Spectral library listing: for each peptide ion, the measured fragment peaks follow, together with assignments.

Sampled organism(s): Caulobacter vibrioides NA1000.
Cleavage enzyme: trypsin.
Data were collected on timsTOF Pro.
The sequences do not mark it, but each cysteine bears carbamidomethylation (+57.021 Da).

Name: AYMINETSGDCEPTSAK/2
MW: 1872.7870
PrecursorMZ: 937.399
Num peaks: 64
235.106 20 b(2)
321.129 48
323.123 11
366.147 100 b(3)
413.136 12
414.163 10
420.114 9
451.242 12
464.140 10
479.197 8
486.221 9
503.285 52 y(5)
510.224 9
511.176 10
539.194 7
548.263 7
609.231 9
632.319 8 y(6)
706.293 14
722.323 16 b(6)
729.656 11
737.307 12
739.385 10
747.308 11
754.838 9 y(14)^2+
755.330 8
781.297 7
787.222 12
792.344 10 y(7)
794.351 8
797.322 9
802.356 9
803.312 9
806.308 8
809.351 9
810.820 7
820.356 29 y(15)^2+
821.860 10
823.366 12 b(7)
839.872 11
851.320 9
863.273 8
893.403 8
901.881 9 y(16)^2+
902.904 10
907.387 15 y(8)
910.429 8
911.408 14
911.886 9
928.401 9 p-H2O^2+
931.419 7
933.808 10
947.407 8
964.410 30 y(9)
1016.467 11
1025.469 9
1026.468 12
1051.441 67 y(10)
1152.496 14 y(11)
1281.534 14 y(12)
1371.481 8
1395.575 15 y(13)
1874.807 75
1874.877 72
How sure: near certain

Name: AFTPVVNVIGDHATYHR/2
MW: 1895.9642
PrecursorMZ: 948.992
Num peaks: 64
220.113 3
274.156 2
296.190 2
298.180 2
301.141 2
320.161 5 b(3)
373.195 2
374.172 2
415.234 4
470.274 3
475.244 5 y(3)
479.724 4
509.305 2
535.263 2 y(9)^2+
548.723 2
576.281 2
594.402 2
615.353 5 b(6)
639.275 2
641.343 2
650.325 2
650.729 2
663.276 2
706.436 2
711.365 2
748.213 2
748.659 2
769.352 2
780.023 2
780.901 5 y(14)-NH3^2+
784.388 7 y(6)
794.436 2
813.433 3
828.446 4
829.471 6
839.948 3 y(15)^2+
840.933 3
842.361 2
852.499 2
895.534 2
895.771 2
897.967 2
901.420 2
904.461 3 y(16)-H2O^2+
918.474 3
918.594 2
921.932 3
933.470 2
934.636 2
941.456 2
941.927 3
942.831 2
956.409 4
956.434 6 y(8)
988.027 2
1069.510 11 y(9)
1070.586 2
1116.488 2
1139.523 2
1169.585 2
1283.632 3
1577.824 29 y(14)
1879.975 10
1896.979 100 p
How sure: near certain